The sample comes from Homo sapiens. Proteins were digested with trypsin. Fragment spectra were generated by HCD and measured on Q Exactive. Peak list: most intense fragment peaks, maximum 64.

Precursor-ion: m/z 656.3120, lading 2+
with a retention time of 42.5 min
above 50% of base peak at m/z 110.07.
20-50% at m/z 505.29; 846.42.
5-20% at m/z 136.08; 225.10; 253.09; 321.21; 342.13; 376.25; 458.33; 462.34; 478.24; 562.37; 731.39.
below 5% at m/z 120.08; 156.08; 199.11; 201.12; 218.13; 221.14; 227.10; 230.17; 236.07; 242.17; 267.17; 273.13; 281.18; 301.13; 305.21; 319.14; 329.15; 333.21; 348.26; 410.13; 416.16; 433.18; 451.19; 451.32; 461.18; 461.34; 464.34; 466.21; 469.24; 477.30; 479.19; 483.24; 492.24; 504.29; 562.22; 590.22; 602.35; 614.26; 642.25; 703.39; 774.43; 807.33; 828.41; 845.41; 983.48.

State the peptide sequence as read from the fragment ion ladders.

The precursor, m/z 656.3120 with charge state 2+, has neutral mass 1310.609 Da.

Reading from the C-terminal end, the y series starts at water plus a proton (19.018):
y2 329.15: +310.13 = a gap that could be F + Y
y3 466.21: +137.06 = H
y? 807.33: +341.12 = an open gap
Gap between the last y ion and the whole peptide (MH+): 504.29 = a gap that could be A + E, after taking off the terminal +304.21

b ions in order from the N-terminus, measured from a proton (1.007):
b1 376.25: +375.24 = A with the terminal +304.21
b2 505.29: +129.04 = E
b3 602.35: +97.06 = P
b4 731.39: +129.04 = E
b5 846.42: +115.03 = D
b6 983.48: +137.06 = H
Going from the last b ion to the whole peptide (MH+ minus water): 310.13 = a gap that could be F + Y

The steps fix (tmtpro)-AEPEDH[310.13 Da], where a mass stands for residues that they leave open.

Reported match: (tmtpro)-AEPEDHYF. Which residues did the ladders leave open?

YF accounts for the 310.13 gap (calc. 310.132).
Total: 1310.610 Da calculated, 1310.609 Da from the precursor.

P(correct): 0.95
Ion assignments: y2 at 329.15; y3 at 466.21; y6 at 807.33; b1 at 376.25; b2 at 505.29; b3 at 602.35; b4 at 731.39; b5 at 846.42; b6 at 983.48; b6(2+) at 492.24; b5-H2O at 828.41; b6-H2O(2+) at 483.24; a1 at 348.26; a2 at 477.30; a4 at 703.39; EP-CO internal at 199.11; DH-CO internal at 225.10; EP internal at 227.10; DH internal at 253.09; HY-CO internal at 273.13; HY internal at 301.13; PED internal at 342.13; DHY internal at 416.16; PEDH internal at 479.19; PEDHY internal at 642.25; imm. H at 110.07; imm. F at 120.08; imm. Y at 136.08; tag ion at 305.21